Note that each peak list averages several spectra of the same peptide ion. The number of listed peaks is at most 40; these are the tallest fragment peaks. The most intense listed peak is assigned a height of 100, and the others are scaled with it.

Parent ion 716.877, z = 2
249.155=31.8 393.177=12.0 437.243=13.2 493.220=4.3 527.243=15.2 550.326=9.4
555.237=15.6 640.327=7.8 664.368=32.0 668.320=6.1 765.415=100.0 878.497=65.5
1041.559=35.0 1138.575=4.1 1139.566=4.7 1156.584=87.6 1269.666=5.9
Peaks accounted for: 765.415 -> y6 | 1156.584 -> y9 | 878.497 -> y7 | 1041.559 -> y8 | 664.368 -> y5 | 249.155 -> a2 | 555.237 -> b4 | 527.243 -> a4 | 437.243 -> y3 | 550.326 -> y4 | 640.327 -> a5 | 668.320 -> b5 | 1269.666 -> y10 | 1139.566 -> y9-NH3 | 493.220 -> int(DYLT) | 1138.575 -> y9-H2O
Top hit: YIDYLTNIYVR
How sure: high
Mods: none
Share of listed intensity explained: 97%

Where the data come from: Organism of origin: Zea mays. Ion dissociation was performed by CID.